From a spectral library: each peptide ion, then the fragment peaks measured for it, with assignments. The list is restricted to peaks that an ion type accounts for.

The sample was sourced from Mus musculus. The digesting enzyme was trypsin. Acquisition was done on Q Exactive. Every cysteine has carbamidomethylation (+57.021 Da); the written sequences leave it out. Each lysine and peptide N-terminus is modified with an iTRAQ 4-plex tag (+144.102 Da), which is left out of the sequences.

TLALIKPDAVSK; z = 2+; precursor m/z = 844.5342
378.246 [100] y2+
430.278 [96] b3+
760.433 [91] y6+
291.215 [78] y1+
543.362 [60] b4+
548.352 [50] y4+
145.109 [46] intact tag
1032.628 [32] y7+
246.156 [32] b1+
359.240 [26] b2+
928.649 [22] b6+
656.449 [15] b5+
218.162 [14] a1+
1145.714 [14] y8+
515.367 [13] a4+
663.380 [11] y5+
402.282 [9] a3+
477.314 [9] y3+
284.123 [9] int PDA
499.372 [8] int LIK
1258.795 [8] y9+
570.411 [8] int ALIK
331.246 [7] a2+
742.419 [7] y6-H2O+
516.819 [6] y7++
Est. probability: 99%

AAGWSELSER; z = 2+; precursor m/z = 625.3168
1034.490 [100] y9+
175.119 [97] y1+
145.108 [68] intact tag
963.453 [57] y8+
216.146 [48] b1+
720.352 [43] y6+
188.151 [39] a1+
504.278 [37] y4+
344.205 [35] b3+
746.362 [34] b6+
502.289 [30] a4+
906.433 [23] y7+
217.082 [20] int SE
158.092 [19] y1-NH3+
159.092 [17] imm W
287.184 [15] b2+
530.284 [15] b4+
374.168 [14] y3-NH3+
617.318 [13] b5+
728.348 [13] b6-H2O+
391.194 [11] y3+
633.321 [10] y5+
259.189 [10] a2+
599.307 [9] b5-H2O+
859.448 [9] b7+
287.135 [8] y2-NH3+
Est. probability: 99%

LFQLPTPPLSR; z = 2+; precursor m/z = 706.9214
767.441 [100] y7+
533.320 [61] b3+
145.108 [31] intact tag
552.313 [30] y5-NH3+
1155.651 [28] y10+
569.340 [27] y5+
258.193 [24] b1+
175.119 [24] y1+
880.525 [22] y8+
505.325 [19] a3+
405.261 [15] b2+
1008.582 [14] y9+
120.081 [12] imm F
230.198 [12] a1+
646.404 [11] b4+
749.430 [10] y7-H2O+
991.563 [7] y9-NH3+
308.196 [6] int PPL
750.421 [6] y7-NH3+
276.134 [5] int FQ
455.262 [5] y4-NH3+
618.409 [4] a4+
670.390 [4] y6+
181.097 [4] int PT-H2O
395.228 [4] int PPLS
199.108 [4] int PT
262.151 [3] y2+
472.285 [3] y4+
158.092 [3] y1-NH3+
389.215 [3] int FQL
183.149 [3] int LP-CO
990.573 [3] y9-H2O+
1137.647 [2] y10-H2O+
211.144 [2] int LP
242.149 [2] int QL
Est. probability: 99%

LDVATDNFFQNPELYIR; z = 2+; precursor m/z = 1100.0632
373.220 [100] b2+
472.289 [35] b3+
145.109 [21] intact tag
175.119 [19] y1+
543.325 [18] b4+
790.445 [18] y6+
564.351 [12] y4+
444.293 [12] a3+
227.103 [11] int PE
340.186 [11] int PEL
759.400 [9] b6+
258.193 [9] b1+
1441.728 [9] y11+ iso1
1440.727 [8] y11+
503.250 [8] int PELY
904.493 [7] y7+
873.441 [7] b7+
1179.615 [6] y9+
451.265 [6] y3+
249.159 [6] int LY-CO
887.459 [5] y7-NH3+
277.154 [5] int LY
120.081 [5] imm F
434.239 [5] y3-NH3+
1020.516 [5] b8+
1032.552 [5] y8+
230.198 [5] a1+
288.203 [5] y2+
271.176 [4] y2-NH3+
1326.676 [4] y10+
773.416 [4] y6-NH3+
212.103 [4] int NP
626.363 [4] b5-H2O+
199.108 [4] int PE-CO
136.076 [3] imm Y
1728.843 [3] y14+ iso1
341.145 [3] int NPE
276.134 [3] int FQ
1656.792 [3] y13+
1015.517 [2] y8-NH3+
454.229 [2] int NPEL
1423.692 [2] y11-NH3+
478.192 [2] int TDNF
741.387 [2] b6-H2O+
158.092 [2] y1-NH3+
1727.840 [2] y14+
377.145 [2] int DNF
230.077 [2] int DN
547.323 [2] y4-NH3+
331.123 [2] int TDN
Est. probability: 99%

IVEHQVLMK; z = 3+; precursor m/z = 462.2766
291.215 [100] y1+
110.071 [61] imm H
145.108 [45] intact tag
486.305 [36] b3+
422.256 [35] y2+
535.340 [21] y3+
376.214 [21] b5++
258.193 [16] b1+
101.071 [13] imm Q
623.364 [12] b4+
312.185 [9] b4++
634.409 [9] y4+
595.369 [9] a4+
230.198 [9] a1+
357.262 [7] b2+
745.443 [5] y5-NH3+
458.312 [4] a3+
249.098 [4] int EH-H2O
267.109 [4] int EH
102.055 [3] imm E
Est. probability: 99%

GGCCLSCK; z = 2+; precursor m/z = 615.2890
538.277 [100] y3+
291.215 [90] y1+
451.245 [77] y2+
145.108 [61] intact tag
579.214 [47] b4+
391.187 [42] a3+
419.183 [36] b3+
551.219 [36] a4+
692.296 [30] b5+
651.360 [30] y4+
202.130 [28] b1+
174.135 [27] a1+
664.305 [19] a5+
1028.444 [19] y7+
811.389 [18] y5+
779.329 [17] b6+
761.322 [16] b6-H2O+
133.043 [12] imm C(cam)
259.152 [11] b2+
751.334 [10] a6+
397.194 [10] y5-H2O++
971.423 [9] y6+
520.267 [8] y3-H2O+
Est. probability: 99%